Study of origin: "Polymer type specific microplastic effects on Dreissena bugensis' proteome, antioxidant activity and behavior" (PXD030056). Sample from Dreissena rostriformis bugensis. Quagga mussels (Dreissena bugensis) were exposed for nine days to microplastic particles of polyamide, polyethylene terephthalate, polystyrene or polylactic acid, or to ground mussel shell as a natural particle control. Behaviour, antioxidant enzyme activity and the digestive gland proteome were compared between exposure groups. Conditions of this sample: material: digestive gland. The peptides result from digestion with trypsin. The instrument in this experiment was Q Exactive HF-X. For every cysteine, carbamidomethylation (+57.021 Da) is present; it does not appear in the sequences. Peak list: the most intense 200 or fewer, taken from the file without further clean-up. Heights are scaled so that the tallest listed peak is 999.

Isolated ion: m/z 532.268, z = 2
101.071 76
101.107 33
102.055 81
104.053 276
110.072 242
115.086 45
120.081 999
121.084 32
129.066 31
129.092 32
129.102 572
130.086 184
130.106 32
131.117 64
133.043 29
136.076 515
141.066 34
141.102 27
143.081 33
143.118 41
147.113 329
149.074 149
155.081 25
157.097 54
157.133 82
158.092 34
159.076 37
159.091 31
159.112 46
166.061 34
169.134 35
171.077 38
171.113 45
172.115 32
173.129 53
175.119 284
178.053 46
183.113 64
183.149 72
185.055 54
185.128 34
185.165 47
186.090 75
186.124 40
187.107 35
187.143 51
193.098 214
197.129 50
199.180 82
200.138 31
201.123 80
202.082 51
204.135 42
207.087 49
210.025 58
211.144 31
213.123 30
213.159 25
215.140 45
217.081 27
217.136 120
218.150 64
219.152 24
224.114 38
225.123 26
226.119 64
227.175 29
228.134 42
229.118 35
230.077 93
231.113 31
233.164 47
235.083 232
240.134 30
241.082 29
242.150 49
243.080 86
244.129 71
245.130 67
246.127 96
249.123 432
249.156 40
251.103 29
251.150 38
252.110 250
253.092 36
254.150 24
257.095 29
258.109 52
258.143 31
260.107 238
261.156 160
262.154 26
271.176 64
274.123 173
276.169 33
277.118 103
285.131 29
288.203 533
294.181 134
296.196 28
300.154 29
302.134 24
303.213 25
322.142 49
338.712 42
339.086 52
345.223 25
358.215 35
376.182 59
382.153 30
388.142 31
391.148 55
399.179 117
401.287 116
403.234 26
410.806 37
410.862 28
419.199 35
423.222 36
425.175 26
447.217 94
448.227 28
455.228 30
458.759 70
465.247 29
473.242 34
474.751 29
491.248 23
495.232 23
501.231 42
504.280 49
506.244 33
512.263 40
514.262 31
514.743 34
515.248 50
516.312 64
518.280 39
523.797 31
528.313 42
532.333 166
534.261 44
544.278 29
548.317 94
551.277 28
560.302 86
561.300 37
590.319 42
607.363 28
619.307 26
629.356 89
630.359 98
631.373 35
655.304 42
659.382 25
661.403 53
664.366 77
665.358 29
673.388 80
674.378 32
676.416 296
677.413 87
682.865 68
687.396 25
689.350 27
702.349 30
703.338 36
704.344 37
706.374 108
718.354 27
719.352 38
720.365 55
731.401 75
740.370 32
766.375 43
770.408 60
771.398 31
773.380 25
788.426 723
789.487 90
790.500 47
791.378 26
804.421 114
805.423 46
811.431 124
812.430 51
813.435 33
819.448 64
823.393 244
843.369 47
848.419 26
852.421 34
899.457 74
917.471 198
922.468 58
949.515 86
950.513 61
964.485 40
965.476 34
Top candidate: MQMLLADNK [highly likely]
Molecular formula: C44H78N12O14S2
Monoisotopic mass: 1062.5202 Da
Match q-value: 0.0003
Protein match: Uncharacterized protein (DPMN_048519, A0A9D4DBR8)
Residues: 351-359
Observed mass: 1062.521 Da
Ion assignments: 101.071 immonium Q, 101.107 immonium K, 104.053 immonium M, 129.102 y1-H2O, 130.086 y1-NH3, 130.106 y1-H2O isotope, 147.113 y1, 224.114 y4++, 243.080 b2-NH3, 244.129 y2-NH3, 260.107 b2, 261.156 y2, 376.182 y3, 391.148 b3, 447.217 y4, 560.302 y5, 673.388 y6, 804.421 y7, 805.423 y7 isotope